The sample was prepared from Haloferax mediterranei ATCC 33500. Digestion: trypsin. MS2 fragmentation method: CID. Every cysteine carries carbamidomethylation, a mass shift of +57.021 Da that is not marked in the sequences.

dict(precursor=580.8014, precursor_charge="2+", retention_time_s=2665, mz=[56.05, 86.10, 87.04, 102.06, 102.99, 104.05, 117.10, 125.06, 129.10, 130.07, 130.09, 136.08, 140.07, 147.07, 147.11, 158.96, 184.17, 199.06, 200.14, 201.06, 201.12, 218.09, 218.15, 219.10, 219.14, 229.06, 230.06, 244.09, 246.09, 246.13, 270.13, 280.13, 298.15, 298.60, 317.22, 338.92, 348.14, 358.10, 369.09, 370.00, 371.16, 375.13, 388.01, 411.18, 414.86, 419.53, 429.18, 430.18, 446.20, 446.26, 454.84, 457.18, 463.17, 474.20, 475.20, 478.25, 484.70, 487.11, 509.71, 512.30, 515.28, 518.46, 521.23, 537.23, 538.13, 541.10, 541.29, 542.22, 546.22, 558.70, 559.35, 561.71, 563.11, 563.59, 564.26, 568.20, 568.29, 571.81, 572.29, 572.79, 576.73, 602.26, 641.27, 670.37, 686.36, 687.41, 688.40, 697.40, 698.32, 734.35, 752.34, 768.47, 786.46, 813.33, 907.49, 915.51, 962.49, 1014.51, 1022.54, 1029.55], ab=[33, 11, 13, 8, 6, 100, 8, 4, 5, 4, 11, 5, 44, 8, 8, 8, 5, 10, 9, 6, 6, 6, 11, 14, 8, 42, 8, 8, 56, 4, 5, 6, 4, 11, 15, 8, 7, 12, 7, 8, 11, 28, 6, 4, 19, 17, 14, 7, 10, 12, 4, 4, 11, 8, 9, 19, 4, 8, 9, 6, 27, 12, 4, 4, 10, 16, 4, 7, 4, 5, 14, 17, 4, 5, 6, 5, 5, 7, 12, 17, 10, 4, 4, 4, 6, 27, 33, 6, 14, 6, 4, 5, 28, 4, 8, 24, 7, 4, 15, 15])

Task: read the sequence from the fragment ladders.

Taking the precursor at m/z 580.8014 with its charge of 2+, we get a neutral mass of 1159.588 Da.

y ions read from the C-terminal end; the starting point is water plus a proton (19.018):
y1 147.11: +128.09 = K
y2 218.15: +71.04 = A
y3 317.22: +99.07 = V
y4 446.26: +129.04 = E
y5 559.35: +113.09 = L/I
y6 687.41: +128.06 = Q
y7 786.46: +99.05 = V
y8 915.51: +129.05 = E
y9 1029.55: +114.04 = N
Remaining mass between the last y ion and MH+: 131.05 = M

Reading from the N-terminal end, the b series starts at a proton (1.007):
b2 246.09: +245.08 = possibly M + N
b3 375.13: +129.04 = E
b4 474.20: +99.07 = V
b5 602.26: +128.06 = Q
b(n) 1014.51: +412.25 = a gap, left open
Last b ion to whole peptide (MH+, less water): 128.07 = K

Peptide: MNEVQLEVAK | calculated mass: 1159.591 Da. The mass differences alone cannot distinguish L from I.

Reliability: 99%
Marked peaks: y1 at 147.11 | y2 at 218.15 | y3 at 317.22 | y4 at 446.26 | y5 at 559.35 | y6 at 687.41 | y7 at 786.46 | y8 at 915.51 | y9 at 1029.55 | y9 2+ at 515.28 | b2 at 246.09 | b3 at 375.13 | b4 at 474.20 | b5 at 602.26 | b9 at 1014.51 | y1-NH3 at 130.09 | y2-NH3 at 201.12 | y6-NH3 at 670.37 | y7-H2O at 768.47 | b2-NH3 at 229.06 | b3-NH3 at 358.10 | b4-NH3 at 457.18 | b6-NH3 at 698.32 | a2 at 218.09 | a4 at 446.20 | prec-H2O 2+ at 571.81 | prec-NH3 2+ at 572.29 | imm. L/I at 86.10 | imm. E at 102.06 | imm. M at 104.05 | prec-NH3 2+ isotope at 572.79